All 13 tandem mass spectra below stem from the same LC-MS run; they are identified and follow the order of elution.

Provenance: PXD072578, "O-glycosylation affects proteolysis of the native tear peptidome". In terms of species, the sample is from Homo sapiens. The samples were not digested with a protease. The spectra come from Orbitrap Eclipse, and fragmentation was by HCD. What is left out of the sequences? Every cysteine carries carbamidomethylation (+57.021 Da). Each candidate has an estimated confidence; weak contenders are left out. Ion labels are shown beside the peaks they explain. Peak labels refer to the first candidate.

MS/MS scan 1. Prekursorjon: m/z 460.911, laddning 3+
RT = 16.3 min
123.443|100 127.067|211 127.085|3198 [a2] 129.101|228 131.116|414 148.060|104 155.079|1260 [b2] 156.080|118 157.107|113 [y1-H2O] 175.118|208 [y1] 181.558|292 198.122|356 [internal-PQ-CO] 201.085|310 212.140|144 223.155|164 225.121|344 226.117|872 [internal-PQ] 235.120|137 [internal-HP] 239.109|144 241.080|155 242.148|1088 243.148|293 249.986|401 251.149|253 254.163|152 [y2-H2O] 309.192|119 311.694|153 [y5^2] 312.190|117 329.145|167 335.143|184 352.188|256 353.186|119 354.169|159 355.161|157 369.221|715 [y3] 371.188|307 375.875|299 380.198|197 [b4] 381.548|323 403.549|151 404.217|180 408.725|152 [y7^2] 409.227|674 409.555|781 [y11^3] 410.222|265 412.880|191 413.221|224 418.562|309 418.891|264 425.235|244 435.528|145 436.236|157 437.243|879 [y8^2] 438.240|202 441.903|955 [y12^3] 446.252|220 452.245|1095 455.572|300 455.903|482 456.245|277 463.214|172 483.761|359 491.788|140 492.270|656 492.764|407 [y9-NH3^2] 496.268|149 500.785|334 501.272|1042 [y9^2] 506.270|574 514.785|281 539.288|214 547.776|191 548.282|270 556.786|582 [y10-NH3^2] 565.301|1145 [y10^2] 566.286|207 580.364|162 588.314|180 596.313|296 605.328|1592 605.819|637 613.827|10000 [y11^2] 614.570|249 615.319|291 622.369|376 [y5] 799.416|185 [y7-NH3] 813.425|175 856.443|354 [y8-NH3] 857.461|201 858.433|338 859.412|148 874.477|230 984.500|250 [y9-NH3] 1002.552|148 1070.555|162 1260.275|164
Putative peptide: GPPQQGGHPRPPR (99%)
Chemical formula: C59H93N23O16
Theoretical neutral mass: 1379.7171 Da
Species: Homo sapiens

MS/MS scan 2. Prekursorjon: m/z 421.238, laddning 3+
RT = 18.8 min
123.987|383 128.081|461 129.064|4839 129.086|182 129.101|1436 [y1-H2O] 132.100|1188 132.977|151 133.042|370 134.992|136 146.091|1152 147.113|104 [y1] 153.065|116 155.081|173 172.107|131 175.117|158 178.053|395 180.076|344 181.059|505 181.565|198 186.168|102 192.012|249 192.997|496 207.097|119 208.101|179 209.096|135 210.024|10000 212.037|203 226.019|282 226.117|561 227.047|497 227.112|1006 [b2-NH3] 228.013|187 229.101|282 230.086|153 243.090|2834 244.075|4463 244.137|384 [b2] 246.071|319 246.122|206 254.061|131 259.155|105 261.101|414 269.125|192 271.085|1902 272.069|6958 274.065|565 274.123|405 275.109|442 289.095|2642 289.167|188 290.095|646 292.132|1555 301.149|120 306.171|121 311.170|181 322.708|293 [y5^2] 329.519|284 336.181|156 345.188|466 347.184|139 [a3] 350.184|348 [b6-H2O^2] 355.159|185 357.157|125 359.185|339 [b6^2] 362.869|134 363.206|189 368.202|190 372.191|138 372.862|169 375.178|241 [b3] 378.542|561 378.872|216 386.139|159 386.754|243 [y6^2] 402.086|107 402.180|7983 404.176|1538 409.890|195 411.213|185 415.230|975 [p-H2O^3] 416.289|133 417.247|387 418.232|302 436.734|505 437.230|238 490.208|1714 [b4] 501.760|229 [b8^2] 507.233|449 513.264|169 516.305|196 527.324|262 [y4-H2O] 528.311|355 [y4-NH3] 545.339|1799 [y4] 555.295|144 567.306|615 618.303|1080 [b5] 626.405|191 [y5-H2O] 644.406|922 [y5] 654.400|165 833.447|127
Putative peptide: SRMDKVERLK (90%)
Chemical formula: C52H96N18O16S
Theoretical neutral mass: 1260.6972 Da
Species: Homo sapiens

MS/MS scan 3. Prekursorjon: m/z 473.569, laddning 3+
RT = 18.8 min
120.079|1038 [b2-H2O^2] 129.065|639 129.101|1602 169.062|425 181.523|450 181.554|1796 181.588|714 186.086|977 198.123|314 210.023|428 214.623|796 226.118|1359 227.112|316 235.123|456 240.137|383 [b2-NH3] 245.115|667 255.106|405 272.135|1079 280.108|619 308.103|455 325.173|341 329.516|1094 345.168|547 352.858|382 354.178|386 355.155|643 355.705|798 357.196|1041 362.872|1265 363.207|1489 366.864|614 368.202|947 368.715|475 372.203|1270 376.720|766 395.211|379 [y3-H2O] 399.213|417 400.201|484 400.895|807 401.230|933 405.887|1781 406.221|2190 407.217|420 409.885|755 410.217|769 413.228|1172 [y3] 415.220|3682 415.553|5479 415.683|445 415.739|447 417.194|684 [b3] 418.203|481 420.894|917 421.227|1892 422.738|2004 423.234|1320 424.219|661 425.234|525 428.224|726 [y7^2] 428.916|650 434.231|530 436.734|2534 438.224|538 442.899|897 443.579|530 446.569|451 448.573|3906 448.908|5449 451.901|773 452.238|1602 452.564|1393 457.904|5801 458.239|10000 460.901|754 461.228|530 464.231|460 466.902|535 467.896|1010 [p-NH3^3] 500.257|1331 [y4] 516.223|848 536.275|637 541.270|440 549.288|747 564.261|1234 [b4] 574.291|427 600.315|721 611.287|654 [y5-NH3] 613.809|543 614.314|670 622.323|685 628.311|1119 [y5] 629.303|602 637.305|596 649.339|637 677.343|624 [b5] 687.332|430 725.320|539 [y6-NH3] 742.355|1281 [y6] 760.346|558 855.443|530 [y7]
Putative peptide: KQCFLNQSHRT (90%)
Chemical formula: C59H95N21O18S
Theoretical neutral mass: 1417.6885 Da
Species: Homo sapiens

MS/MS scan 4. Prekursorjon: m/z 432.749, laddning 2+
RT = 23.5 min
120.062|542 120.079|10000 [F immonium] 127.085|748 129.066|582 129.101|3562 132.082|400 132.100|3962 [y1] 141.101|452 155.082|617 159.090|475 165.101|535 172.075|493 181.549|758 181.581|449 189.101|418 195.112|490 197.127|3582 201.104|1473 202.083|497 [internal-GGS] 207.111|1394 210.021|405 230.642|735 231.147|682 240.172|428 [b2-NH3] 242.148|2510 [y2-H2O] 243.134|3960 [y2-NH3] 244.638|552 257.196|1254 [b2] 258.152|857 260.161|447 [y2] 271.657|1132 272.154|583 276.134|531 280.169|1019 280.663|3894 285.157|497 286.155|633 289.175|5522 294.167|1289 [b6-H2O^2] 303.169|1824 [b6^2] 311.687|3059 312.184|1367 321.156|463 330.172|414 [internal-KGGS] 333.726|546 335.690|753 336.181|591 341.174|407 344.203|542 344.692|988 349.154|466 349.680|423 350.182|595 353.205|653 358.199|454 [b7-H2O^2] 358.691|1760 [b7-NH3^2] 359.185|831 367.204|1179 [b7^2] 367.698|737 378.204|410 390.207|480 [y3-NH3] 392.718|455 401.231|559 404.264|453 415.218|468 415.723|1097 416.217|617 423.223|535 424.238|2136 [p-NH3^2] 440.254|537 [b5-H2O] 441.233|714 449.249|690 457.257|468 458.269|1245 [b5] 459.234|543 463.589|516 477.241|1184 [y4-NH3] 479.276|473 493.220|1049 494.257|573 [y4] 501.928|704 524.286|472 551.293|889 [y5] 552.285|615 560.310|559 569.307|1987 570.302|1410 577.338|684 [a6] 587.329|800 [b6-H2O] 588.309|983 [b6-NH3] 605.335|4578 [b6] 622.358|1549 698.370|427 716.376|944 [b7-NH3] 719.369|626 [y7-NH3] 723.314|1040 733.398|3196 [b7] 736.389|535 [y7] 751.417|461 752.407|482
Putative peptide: KKGGSFQL (99%)
Chemical formula: C39H65N11O11
Theoretical neutral mass: 863.4865 Da
Species: Homo sapiens

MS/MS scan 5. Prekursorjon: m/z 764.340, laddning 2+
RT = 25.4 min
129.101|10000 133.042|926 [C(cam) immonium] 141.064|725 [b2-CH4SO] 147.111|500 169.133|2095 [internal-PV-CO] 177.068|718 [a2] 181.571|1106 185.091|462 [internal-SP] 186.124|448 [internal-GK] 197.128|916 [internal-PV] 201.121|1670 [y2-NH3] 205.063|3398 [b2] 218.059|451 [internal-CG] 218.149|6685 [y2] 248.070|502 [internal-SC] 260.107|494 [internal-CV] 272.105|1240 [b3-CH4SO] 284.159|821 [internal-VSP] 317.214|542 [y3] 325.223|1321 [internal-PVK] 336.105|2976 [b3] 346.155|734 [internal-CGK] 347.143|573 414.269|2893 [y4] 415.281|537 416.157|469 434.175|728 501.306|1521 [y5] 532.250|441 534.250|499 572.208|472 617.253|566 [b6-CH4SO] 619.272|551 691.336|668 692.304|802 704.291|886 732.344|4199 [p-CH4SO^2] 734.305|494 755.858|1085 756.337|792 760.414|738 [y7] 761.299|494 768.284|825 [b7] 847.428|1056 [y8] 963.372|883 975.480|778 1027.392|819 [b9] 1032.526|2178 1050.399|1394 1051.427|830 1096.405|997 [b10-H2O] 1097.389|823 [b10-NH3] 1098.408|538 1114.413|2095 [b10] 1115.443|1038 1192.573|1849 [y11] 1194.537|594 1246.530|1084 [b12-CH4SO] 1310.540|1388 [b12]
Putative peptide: M[+15.9949]GMCGKSCVSPVKA (90%); else MGM[+15.9949]CGKSCVSPVKA (10%)
Same sequence; the site is what is uncertain.
Chemical formula: C60H106N18O20S4
Theoretical neutral mass: 1526.6714 Da
Species: Homo sapiens

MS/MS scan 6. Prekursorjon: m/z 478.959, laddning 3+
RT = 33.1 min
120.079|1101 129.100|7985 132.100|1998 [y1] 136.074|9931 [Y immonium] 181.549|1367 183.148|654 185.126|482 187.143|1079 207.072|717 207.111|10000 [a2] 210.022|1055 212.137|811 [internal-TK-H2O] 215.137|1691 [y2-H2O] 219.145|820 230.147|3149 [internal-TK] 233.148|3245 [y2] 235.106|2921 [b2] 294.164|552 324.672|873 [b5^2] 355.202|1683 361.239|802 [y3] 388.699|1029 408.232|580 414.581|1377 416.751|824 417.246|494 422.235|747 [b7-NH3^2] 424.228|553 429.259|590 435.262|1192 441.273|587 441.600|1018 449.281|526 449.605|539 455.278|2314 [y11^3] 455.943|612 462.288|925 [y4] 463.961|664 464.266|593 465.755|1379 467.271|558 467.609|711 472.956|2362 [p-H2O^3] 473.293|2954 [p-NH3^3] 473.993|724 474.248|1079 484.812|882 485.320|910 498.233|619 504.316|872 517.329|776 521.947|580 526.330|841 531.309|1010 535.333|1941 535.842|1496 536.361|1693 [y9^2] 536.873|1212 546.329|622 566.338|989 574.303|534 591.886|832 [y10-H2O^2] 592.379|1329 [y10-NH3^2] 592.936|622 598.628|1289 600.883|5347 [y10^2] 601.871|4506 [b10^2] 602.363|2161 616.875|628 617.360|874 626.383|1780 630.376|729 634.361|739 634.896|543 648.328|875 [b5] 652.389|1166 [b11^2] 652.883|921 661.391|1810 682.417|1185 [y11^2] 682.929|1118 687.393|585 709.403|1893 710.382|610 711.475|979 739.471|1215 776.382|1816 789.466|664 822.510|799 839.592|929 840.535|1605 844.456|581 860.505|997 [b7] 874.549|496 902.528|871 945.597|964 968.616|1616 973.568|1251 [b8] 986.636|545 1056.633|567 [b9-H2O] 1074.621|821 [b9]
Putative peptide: AYEKRVLITKTL (99%)
Chemical formula: C66H115N17O18
Theoretical neutral mass: 1433.8606 Da
Species: Homo sapiens

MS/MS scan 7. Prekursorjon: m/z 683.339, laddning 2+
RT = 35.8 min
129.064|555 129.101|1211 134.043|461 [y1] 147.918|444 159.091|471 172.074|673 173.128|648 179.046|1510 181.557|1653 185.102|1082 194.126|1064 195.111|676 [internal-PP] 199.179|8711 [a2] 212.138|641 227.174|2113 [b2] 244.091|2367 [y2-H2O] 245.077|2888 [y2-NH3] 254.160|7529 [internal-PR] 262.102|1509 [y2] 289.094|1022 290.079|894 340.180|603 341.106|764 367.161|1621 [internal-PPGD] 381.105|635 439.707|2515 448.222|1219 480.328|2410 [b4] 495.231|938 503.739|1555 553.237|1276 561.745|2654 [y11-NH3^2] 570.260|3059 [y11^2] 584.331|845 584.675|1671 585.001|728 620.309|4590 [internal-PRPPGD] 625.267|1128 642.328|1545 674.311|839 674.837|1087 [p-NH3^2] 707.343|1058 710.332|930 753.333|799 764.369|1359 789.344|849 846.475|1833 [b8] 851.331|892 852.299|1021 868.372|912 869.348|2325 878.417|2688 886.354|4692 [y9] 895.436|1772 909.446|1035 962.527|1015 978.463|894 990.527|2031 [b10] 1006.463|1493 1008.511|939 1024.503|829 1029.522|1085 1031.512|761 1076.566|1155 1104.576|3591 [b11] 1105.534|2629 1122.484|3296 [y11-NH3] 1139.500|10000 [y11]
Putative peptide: LLPRPPGDSGNQD (99%)
Chemical formula: C57H92N18O21
Theoretical neutral mass: 1364.6684 Da
Species: Homo sapiens

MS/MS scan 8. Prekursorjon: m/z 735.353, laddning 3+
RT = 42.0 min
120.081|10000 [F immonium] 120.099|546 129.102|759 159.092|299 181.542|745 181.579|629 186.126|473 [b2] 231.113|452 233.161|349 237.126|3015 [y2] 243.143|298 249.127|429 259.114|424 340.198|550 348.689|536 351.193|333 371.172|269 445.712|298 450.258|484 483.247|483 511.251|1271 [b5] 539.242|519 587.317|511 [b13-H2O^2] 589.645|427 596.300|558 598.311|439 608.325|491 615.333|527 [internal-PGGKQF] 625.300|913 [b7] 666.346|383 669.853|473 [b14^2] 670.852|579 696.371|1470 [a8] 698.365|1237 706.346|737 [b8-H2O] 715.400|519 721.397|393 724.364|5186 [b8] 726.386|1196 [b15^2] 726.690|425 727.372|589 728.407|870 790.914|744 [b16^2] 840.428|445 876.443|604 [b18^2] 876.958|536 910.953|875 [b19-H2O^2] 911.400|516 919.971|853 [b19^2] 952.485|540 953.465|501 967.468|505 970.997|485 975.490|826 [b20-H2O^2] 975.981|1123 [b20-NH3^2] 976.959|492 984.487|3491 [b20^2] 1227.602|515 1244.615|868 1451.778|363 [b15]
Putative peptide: GKGMHGGVPGGKQFIENGSEFA (99%)
Chemical formula: C96H146N28O30S
Theoretical neutral mass: 2203.0480 Da
Species: Homo sapiens

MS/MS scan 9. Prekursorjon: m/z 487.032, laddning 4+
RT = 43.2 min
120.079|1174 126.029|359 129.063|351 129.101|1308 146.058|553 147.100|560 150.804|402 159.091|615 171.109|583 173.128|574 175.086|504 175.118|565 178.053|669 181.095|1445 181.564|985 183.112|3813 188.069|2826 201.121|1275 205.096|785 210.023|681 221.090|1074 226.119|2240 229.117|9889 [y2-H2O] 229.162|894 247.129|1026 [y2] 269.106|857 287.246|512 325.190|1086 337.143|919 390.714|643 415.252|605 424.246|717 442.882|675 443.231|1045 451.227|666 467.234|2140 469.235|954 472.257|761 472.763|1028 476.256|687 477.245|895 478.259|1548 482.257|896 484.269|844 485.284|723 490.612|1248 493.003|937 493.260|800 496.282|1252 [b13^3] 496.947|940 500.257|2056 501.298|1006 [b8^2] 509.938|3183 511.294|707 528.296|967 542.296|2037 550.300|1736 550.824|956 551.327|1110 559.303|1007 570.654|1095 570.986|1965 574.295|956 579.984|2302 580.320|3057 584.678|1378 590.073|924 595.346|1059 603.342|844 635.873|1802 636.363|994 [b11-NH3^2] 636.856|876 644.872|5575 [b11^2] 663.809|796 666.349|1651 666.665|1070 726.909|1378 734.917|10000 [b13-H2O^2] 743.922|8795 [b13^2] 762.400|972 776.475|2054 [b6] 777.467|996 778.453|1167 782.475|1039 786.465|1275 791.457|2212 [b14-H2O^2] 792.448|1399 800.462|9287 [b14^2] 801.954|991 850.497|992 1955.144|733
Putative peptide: RYTKKVPQVSTPTLVEV (90%)
Chemical formula: C88H149N23O26
Theoretical neutral mass: 1944.1044 Da
Species: Homo sapiens

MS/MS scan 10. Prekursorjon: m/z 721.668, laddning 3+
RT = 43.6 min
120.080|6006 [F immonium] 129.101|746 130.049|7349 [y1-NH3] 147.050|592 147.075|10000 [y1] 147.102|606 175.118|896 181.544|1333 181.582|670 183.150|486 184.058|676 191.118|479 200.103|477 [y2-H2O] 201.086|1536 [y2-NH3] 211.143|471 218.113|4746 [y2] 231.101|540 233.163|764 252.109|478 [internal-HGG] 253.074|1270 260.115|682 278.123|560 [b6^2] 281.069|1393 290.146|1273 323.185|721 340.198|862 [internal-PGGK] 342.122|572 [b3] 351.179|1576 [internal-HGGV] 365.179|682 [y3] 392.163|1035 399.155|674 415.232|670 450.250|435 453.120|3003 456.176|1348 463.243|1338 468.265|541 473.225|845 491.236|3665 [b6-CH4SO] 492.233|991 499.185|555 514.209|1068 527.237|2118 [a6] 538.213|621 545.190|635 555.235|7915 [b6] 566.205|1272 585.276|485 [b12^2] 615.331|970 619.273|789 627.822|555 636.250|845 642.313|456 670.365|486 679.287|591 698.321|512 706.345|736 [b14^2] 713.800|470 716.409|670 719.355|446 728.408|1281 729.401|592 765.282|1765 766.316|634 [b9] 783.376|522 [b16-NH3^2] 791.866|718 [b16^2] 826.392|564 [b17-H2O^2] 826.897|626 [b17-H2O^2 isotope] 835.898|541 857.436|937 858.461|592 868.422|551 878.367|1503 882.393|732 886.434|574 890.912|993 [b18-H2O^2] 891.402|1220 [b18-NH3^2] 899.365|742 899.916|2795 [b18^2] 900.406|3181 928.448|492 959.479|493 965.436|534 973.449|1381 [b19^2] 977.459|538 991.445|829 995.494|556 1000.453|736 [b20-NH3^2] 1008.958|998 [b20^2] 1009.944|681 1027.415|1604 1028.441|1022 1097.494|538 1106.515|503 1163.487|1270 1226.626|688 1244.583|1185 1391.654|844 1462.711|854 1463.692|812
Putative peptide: GM[+15.9949]HGGVPGGKQFIENGSEFAQ (90%)
Chemical formula: C93H139N27O31S
Theoretical neutral mass: 2161.9851 Da
Species: Homo sapiens

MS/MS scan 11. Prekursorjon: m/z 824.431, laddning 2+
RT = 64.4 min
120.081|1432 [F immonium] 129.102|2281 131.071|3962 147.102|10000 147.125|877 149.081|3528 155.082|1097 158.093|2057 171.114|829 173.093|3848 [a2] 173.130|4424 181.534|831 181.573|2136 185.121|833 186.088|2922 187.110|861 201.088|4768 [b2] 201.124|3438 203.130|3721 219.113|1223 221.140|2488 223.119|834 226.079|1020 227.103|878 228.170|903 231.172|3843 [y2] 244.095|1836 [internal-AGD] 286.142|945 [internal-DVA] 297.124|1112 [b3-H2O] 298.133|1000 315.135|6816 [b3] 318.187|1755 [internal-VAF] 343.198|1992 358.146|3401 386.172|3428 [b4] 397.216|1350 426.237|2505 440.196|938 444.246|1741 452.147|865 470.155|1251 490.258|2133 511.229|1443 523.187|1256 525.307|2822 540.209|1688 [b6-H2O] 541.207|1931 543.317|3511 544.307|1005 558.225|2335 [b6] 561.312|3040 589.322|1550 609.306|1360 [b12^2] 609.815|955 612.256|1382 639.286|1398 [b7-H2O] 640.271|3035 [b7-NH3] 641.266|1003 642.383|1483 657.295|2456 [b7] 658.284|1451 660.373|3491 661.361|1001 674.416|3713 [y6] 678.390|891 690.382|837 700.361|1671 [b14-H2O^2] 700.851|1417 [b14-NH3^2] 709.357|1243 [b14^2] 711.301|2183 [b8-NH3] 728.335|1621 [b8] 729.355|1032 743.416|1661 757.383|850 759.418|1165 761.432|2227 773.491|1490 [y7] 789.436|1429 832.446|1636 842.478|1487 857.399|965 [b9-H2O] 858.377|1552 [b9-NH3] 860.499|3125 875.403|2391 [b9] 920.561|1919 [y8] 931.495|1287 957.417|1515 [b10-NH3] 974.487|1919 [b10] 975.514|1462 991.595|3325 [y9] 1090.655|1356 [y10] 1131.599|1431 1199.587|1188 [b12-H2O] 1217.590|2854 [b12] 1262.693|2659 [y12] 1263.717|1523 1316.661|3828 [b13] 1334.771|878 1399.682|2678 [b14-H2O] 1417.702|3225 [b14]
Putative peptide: AENAGDVAFVKDVTVL (99%)
Chemical formula: C73H118N18O25
Theoretical neutral mass: 1646.8516 Da
Species: Homo sapiens

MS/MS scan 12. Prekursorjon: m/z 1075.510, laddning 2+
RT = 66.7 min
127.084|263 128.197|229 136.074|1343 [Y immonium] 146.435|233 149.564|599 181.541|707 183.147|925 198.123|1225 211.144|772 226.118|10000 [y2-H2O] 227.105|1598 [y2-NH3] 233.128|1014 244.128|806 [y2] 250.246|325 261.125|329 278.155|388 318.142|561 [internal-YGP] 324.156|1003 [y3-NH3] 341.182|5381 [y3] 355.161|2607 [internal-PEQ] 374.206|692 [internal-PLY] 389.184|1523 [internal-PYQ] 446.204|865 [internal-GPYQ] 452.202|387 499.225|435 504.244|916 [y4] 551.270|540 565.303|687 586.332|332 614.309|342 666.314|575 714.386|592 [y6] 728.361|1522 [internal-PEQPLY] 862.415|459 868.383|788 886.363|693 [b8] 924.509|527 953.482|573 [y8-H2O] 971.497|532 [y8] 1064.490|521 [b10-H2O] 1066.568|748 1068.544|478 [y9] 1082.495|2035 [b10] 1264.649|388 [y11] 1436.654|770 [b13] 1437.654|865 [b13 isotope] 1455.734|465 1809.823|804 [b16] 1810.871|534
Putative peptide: GYGYGPYQPVPEQPLYPQP (90%)
Chemical formula: C103H140N22O29
Theoretical neutral mass: 2149.0157 Da
Species: Homo sapiens

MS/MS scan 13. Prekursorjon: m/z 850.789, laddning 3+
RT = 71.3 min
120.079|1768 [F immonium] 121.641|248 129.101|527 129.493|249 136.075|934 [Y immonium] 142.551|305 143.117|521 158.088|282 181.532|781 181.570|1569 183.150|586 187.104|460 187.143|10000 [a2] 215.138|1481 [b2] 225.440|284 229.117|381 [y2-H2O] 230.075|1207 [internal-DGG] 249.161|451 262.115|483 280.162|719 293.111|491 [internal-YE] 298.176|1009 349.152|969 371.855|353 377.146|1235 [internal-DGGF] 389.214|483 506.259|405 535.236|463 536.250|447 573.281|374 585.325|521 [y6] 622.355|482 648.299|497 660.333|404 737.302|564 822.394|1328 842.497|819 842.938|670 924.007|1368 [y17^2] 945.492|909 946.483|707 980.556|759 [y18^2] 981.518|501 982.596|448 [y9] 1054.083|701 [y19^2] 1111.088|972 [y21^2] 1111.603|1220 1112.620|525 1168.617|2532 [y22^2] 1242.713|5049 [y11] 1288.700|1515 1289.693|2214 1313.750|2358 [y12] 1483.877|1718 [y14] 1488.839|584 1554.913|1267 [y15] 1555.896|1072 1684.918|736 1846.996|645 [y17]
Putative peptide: TLDGGFIYEAGLAPYKLRPVAAEV (90%)
Chemical formula: C119H184N28O34
Theoretical neutral mass: 2549.3530 Da
Species: Homo sapiens